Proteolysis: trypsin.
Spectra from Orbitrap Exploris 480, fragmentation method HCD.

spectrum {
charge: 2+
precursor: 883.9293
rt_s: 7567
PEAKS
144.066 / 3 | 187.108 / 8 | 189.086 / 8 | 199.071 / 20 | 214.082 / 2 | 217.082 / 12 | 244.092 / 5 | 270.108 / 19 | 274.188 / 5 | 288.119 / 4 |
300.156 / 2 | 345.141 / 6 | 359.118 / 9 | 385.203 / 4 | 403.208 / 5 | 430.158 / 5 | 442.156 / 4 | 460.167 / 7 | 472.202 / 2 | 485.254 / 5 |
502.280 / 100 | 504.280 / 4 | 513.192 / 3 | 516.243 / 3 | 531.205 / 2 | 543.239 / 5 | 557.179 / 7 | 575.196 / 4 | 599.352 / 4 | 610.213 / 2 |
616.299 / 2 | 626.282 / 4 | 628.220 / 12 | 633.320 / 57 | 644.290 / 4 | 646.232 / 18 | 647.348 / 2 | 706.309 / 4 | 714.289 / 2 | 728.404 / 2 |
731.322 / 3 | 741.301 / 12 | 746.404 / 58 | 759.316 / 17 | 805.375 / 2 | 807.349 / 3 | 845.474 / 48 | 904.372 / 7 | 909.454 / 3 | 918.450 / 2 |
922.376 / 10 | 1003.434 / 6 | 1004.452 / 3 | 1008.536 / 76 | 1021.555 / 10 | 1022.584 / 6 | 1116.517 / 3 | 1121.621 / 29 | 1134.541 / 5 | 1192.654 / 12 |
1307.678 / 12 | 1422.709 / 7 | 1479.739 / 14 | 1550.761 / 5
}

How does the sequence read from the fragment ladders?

A precursor at m/z 883.9293 with charge 2+ means a neutral mass of 1765.844 Da.

y series from the C-terminal end, starting value H2O + H+ (19.018):
y2 274.188: +255.170 = a gap that fits R + V (order open)
y4 502.280: +228.092 = a gap that fits D + L/I, or E + V, or M + P, or N + N (order open)
y5 633.320: +131.040 = M
y6 746.404: +113.084 = L/I
y7 845.474: +99.070 = V
y8 1008.536: +163.062 = Y
y9 1121.621: +113.085 = L/I
y10 1192.654: +71.033 = A
y11 1307.678: +115.024 = D
y12 1422.709: +115.031 = D
y13 1479.739: +57.030 = G
y14 1550.761: +71.022 = A
End of the y ladder to MH+: 216.09 = a gap that fits D + T, or E + S (order open)

Stepping through the b ions from the N-terminus, beginning from a proton (1.007):
b2 217.082: +216.075 = a gap that fits D + T, or E + S (order open)
b3 288.119: +71.037 = A
b4 345.141: +57.022 = G
b5 460.167: +115.026 = D
b6 575.196: +115.029 = D
b7 646.232: +71.036 = A
b8 759.316: +113.084 = L/I
b9 922.376: +163.060 = Y
b11 1134.541: +212.165 = a gap that fits L/I + V (order open)

That gives (216.075 Da)AGDDALYVLM(228.092 Da)(255.170 Da); these steps do not settle the rest. Leu and Ile weigh the same, so both are written L.

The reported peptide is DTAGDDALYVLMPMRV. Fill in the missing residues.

216.075 = DT (calculated 216.075)
228.092 = PM (calculated 228.093)
255.170 = RV (calculated 255.170)
Total: 1765.838 Da calculated, 1765.844 Da from the precursor.

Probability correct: 99%
Fragment ions:
mz,ion
189.086,a2
199.071,b2-H2O
217.082,b2
244.092,internal-AGD
270.108,b3-H2O
274.188,y2
288.119,b3
300.156,internal-DAL
345.141,b4
359.118,internal-AGDD
385.203,internal-PMR
442.156,b5-H2O
460.167,b5
485.254,y4-NH3
502.280,y4
516.243,internal-MPMR
557.179,b6-H2O
575.196,b6
616.299,y5-NH3
628.220,b7-H2O
633.320,y5
646.232,b7
731.322,a8
741.301,b8-H2O
746.404,y6
759.316,b8
845.474,y7
904.372,b9-H2O
922.376,b9
1003.434,b10-H2O
1008.536,y8
1116.517,b11-H2O
1121.621,y9
1134.541,b11
1192.654,y10
1307.678,y11
1422.709,y12
1479.739,y13
1550.761,y14